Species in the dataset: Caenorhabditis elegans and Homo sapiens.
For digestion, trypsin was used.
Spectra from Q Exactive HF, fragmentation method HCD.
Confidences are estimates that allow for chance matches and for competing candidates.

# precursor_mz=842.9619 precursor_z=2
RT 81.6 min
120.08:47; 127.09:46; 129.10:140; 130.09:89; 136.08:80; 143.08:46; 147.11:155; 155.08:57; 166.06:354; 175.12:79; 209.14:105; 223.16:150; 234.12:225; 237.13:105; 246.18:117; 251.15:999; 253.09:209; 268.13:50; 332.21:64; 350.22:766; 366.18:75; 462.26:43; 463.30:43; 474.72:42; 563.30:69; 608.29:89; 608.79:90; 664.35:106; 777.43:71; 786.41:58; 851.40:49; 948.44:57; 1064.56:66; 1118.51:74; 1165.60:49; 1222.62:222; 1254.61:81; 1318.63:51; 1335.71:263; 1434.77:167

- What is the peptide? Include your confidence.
  IHVIGTTGEITTTDVK (99%)

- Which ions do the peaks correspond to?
  251.15 → b2
350.22 → b3
1335.71 → y13
1222.62 → y12
1434.77 → y14
147.11 → y1
223.16 → a2
129.10 → y1-H2O
246.18 → y2
664.35 → y6
237.13 → int. HV
209.14 → int. HV-CO
130.09 → y1-NH3
777.43 → y7
563.30 → y5
1064.56 → y10
332.21 → b3-H2O
786.41 → y15 2+
1165.60 → y11
462.26 → y4
463.30 → b4

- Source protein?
  Phosphatidylinositol glycan, class T (pigt-1, Q19518, Caenorhabditis elegans), residues 265 to 280.

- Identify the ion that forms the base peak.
  You are looking at b2 at m/z 251.15, which corresponds to the first 2 residues (IH), charge 1+.

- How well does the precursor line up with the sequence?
  Theory gives m/z 842.9594; the error is then +2.9 ppm.

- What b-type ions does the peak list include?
  b2, b3 and b4.